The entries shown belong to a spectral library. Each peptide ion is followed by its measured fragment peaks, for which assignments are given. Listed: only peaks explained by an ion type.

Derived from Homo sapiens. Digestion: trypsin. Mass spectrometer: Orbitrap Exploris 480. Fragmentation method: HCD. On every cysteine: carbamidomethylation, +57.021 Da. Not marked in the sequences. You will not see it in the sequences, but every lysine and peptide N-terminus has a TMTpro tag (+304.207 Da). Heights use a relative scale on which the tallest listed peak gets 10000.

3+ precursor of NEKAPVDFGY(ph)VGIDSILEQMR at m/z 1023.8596
mz 120.080 intensity 2651 immonium F
mz 136.075 intensity 962 immonium Y
mz 175.118 intensity 3262 y1
mz 305.214 intensity 1285 whole tag
mz 306.159 intensity 2683 y2
mz 419.256 intensity 1483 b1
mz 434.217 intensity 3530 y3
mz 490.803 intensity 2402 b3²⁺
mz 526.322 intensity 5562 b4²⁺
mz 548.298 intensity 1246 b2
mz 563.259 intensity 1786 y4
mz 574.849 intensity 850 b5²⁺
mz 624.382 intensity 2485 b6²⁺
mz 676.343 intensity 2390 y5
mz 681.896 intensity 8745 b7²⁺
mz 755.430 intensity 1443 b8²⁺
mz 755.931 intensity 1495 b8²⁺ isotope
mz 783.940 intensity 2131 b9²⁺
mz 858.447 intensity 834 y7-H2O
mz 876.458 intensity 10000 y7
mz 905.454 intensity 2729 b10²⁺
mz 905.956 intensity 3533 b10²⁺ isotope
mz 954.988 intensity 910 b11²⁺
mz 955.490 intensity 1240 b11²⁺ isotope
mz 980.599 intensity 1205 b3
mz 983.499 intensity 1201 b12²⁺
mz 991.484 intensity 2600 y8
mz 1018.187 intensity 1776 p-NH3³⁺
mz 1051.636 intensity 1766 b4
mz 1104.570 intensity 782 y9
mz 1161.590 intensity 5869 y10
mz 1260.658 intensity 2798 y11
mz 1560.709 intensity 1282 y13
mz 1561.712 intensity 1934 y13 isotope
mz 1707.776 intensity 2244 y14
mz 1708.780 intensity 3318 y14 isotope
mz 1822.802 intensity 945 y15
Est. probability: 99%

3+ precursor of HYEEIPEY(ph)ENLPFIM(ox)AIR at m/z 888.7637
mz 102.055 intensity 976 immonium E
mz 110.071 intensity 1057 immonium H
mz 120.080 intensity 1742 immonium F
mz 136.075 intensity 2413 immonium Y
mz 175.118 intensity 1908 y1
mz 199.107 intensity 1251 internal PE-CO
mz 216.042 intensity 969 immonium Y(ph)
mz 227.103 intensity 1959 internal PE
mz 245.128 intensity 585 y4-NH3²⁺
mz 259.092 intensity 649 internal EE
mz 303.172 intensity 623 b2²⁺
mz 305.214 intensity 1256 whole tag
mz 355.069 intensity 923 internal EY(ph)-H2O
mz 359.240 intensity 1035 y3
mz 367.693 intensity 3894 b3²⁺
mz 373.079 intensity 578 internal EY(ph)
mz 414.278 intensity 959 a1
mz 432.214 intensity 6377 b4²⁺
mz 442.273 intensity 2749 b1
mz 470.132 intensity 3542 internal PEY(ph)
mz 488.756 intensity 768 b5²⁺
mz 555.361 intensity 706 y5-CH4SO
mz 599.174 intensity 3071 internal PEY(ph)E
mz 605.337 intensity 1132 b2
mz 702.429 intensity 847 y6-CH4SO
mz 713.217 intensity 2659 internal PEY(ph)EN
mz 734.377 intensity 2006 b3
mz 766.426 intensity 1226 y6
mz 799.480 intensity 8242 y7-CH4SO
mz 826.298 intensity 1560 internal PEY(ph)ENL
mz 835.425 intensity 1149 a4
mz 863.420 intensity 10000 b4
mz 863.478 intensity 6782 y7
mz 912.564 intensity 876 y8-CH4SO
mz 948.508 intensity 1702 a5
mz 958.495 intensity 551 b5-H2O
mz 976.504 intensity 8047 b5
mz 976.562 intensity 559 y8
mz 1026.608 intensity 1000 y9-CH4SO
mz 1090.606 intensity 931 y9
mz 1155.650 intensity 664 y10-CH4SO
mz 1156.654 intensity 687 y10-CH4SO isotope
mz 1624.775 intensity 768 y13-CH4SO
mz 1625.774 intensity 988 y13-CH4SO isotope
mz 1688.774 intensity 551 y13
mz 1689.773 intensity 777 y13 isotope
Est. probability: 99%

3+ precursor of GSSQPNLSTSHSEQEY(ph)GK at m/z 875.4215
mz 110.071 intensity 6196 immonium H
mz 362.235 intensity 1093 b1
mz 451.319 intensity 1420 y1
mz 508.340 intensity 2457 y2
mz 636.362 intensity 1572 a4
mz 664.357 intensity 10000 b4
mz 681.306 intensity 1542 y8²⁺
mz 751.369 intensity 1724 y3
mz 862.401 intensity 2974 y4-H2O
mz 869.748 intensity 3408 p-NH3³⁺
mz 988.537 intensity 2786 b7
mz 991.442 intensity 1328 y5-NH3
mz 1119.504 intensity 1098 y6-H2O
mz 1158.607 intensity 1111 b9-H2O
mz 1176.614 intensity 1281 b9
mz 1224.546 intensity 4053 y7
mz 1263.649 intensity 1298 b10
Est. probability: 99%

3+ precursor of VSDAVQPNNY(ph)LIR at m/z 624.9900
mz 101.071 intensity 2803 immonium Q
mz 136.075 intensity 872 immonium Y
mz 175.119 intensity 1831 y1
mz 212.103 intensity 644 internal PN
mz 216.042 intensity 2031 immonium Y(ph)
mz 288.203 intensity 659 y2
mz 305.215 intensity 686 whole tag
mz 326.146 intensity 341 internal PNN
mz 376.288 intensity 500 a1
mz 401.287 intensity 427 y3
mz 404.283 intensity 1926 b1
mz 476.717 intensity 651 y7-NH3²⁺
mz 485.231 intensity 2269 y7²⁺
mz 569.175 intensity 792 internal PNNY(ph)
mz 606.341 intensity 6060 b3
mz 644.316 intensity 700 y4
mz 649.383 intensity 744 a4
mz 677.378 intensity 10000 b4
mz 682.258 intensity 383 internal PNNY(ph)L
mz 748.451 intensity 1102 a5
mz 758.358 intensity 1379 y5
mz 776.446 intensity 3357 b5
mz 855.374 intensity 753 y6-NH3
mz 872.401 intensity 2211 y6
mz 904.504 intensity 1177 b6
mz 952.427 intensity 930 y7-NH3
mz 969.453 intensity 9351 y7
mz 1080.486 intensity 1703 y8-NH3
Est. probability: 99%